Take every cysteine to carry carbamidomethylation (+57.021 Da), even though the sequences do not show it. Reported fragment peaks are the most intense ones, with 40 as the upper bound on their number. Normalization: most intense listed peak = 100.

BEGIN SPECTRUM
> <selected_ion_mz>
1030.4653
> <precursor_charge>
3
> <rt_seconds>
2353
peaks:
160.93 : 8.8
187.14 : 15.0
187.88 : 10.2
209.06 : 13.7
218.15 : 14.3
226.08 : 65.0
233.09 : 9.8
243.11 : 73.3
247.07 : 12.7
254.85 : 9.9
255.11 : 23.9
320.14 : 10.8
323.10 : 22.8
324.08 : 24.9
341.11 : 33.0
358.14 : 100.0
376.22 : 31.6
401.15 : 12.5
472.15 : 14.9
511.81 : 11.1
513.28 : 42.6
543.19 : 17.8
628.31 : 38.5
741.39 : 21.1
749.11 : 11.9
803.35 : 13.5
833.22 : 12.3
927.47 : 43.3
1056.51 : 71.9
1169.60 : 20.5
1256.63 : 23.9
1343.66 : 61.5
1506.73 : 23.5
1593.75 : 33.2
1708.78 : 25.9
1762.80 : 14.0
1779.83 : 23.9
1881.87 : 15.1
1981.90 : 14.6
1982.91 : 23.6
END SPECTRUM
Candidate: NQDMAYNGTITTADSYSSIEWLDHSAAK [99%]
PTMs: none
Mass error: +0.7 ppm
Intensity explained: 75%
Bonds covered: 16 of 27
From protein: Hypothetical lipoprotein (Fjoh_1393, A5FK44)
Position in protein: 339-366
Protein's organism: Flavobacterium johnsoniae
Observed mass: 3088.374 Da
Interpreted peaks: 218.15 is y2, 226.08 is b2-NH3, 243.11 is b2, 247.07 is int DM, 341.11 is b3-NH3, 358.14 is b3, 376.22 is y4, 472.15 is b4-NH3, 513.28 is y5, 543.19 is b5-NH3, 628.31 is y6, 741.39 is y7, 927.47 is y8, 1056.51 is y9, 1169.60 is y10, 1256.63 is y11, 1343.66 is y12, 1506.73 is y13, 1593.75 is y14, 1708.78 is y15, 1762.80 is y16-NH3, 1779.83 is y16

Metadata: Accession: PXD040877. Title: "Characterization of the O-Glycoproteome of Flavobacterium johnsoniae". Taxon: Flavobacterium johnsoniae UW101. Recorded for this sample: strain: UW101; extract: SDS-PAGE gel bands, trypsin digest. Peptides were produced with trypsin as the protease. Instrument = Orbitrap Fusion Lumos.